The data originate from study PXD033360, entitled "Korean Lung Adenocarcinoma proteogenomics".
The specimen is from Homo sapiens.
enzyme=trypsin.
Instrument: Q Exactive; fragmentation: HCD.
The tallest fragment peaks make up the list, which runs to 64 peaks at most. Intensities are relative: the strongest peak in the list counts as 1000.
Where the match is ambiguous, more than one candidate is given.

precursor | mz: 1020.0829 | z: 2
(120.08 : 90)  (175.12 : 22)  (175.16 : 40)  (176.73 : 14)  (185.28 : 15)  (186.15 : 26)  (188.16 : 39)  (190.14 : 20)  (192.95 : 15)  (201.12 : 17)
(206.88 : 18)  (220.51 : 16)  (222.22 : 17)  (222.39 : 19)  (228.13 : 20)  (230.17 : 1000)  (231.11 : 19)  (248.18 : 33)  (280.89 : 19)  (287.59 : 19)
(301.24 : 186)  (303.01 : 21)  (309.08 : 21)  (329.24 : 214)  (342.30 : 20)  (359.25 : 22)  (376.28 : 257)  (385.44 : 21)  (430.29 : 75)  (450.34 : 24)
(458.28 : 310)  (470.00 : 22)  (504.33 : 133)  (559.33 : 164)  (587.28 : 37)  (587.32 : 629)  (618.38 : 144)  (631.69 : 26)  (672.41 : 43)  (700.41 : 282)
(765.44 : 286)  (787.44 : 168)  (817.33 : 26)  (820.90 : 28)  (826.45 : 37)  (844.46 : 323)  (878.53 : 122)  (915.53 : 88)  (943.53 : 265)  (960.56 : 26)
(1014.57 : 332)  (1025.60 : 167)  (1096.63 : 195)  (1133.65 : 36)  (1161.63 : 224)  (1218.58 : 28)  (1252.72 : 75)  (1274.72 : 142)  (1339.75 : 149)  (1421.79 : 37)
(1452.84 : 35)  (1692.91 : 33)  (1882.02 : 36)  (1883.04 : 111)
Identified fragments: 376.28 [y1] | 504.33 [y2] | 618.38 [y3] | 765.44 [y4] | 878.53 [y5] | 1025.60 [y6] | 1096.63 [y7] | 1252.72 [y9] | 1339.75 [y10] | 1452.84 [y11] | 329.24 [b1] | 458.28 [b2] | 587.32 [b3] | 700.41 [b4] | 787.44 [b5] | 844.46 [b6] | 943.53 [b7] | 1014.57 [b8] | 1161.63 [b9] | 1274.72 [b10] | 1421.79 [b11] | 359.25 [y1-17] | 1692.91 [y13-18] | 826.45 [b6-18] | 301.24 [a1] | 430.29 [a2] | 559.33 [a3] | 672.41 [a4] | 915.53 [a7] | 1133.65 [a9] | 201.12 [internal-IS] | 228.13 [internal-GVA] | 120.08 [F immonium] | 230.17 [intact tag]
Interpretation: (tmt)-VEEISGVAFIFNQK(tmt), 99%
PTMs: a TMT 6/10/11-plex tag on the N-terminus and a TMT 6/10/11-plex tag on K14 | Formula: C89[13C]8H153N19[15N]2O26 | Precursor mass error: +0.4 ppm | Bonds covered: 13 of 13